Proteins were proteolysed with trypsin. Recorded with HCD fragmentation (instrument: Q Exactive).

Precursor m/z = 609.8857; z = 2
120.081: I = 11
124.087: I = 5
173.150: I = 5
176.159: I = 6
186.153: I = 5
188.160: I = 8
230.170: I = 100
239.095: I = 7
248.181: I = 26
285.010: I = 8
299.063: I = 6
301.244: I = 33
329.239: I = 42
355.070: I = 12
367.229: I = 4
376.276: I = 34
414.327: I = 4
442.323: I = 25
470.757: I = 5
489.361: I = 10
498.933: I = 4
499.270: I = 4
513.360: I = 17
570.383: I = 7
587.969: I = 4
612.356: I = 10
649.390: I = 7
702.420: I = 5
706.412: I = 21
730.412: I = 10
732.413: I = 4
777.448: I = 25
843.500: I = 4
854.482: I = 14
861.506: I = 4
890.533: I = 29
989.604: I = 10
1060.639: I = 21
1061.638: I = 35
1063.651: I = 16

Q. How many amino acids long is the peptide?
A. Residues: 7.

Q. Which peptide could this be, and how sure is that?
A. [TMT6plex]-VLAGC[Carbamidomethyl]LK[TMT6plex] (confidence 0.99)

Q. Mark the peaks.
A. whole tag = 230.17, a1 = 301.24, b1 = 329.24, y1 = 376.28, a2 = 414.33, b2 = 442.32, y2 = 489.36, b3 = 513.36, b4 = 570.38, y3 = 649.39, a5 = 702.42, y4 = 706.41, b5 = 730.41, y5 = 777.45, b6 = 843.50, y6 = 890.53

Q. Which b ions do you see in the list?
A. b1, b2, b3, b4, b5 and b6.

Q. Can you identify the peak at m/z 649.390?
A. The ion observed at m/z 649.390 is y3. It represents the last 3 residues (CLK), charge 1+.

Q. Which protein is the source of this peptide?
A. DNA-dependent protein kinase catalytic subunit (PRKDC, P78527), residues 219 to 225.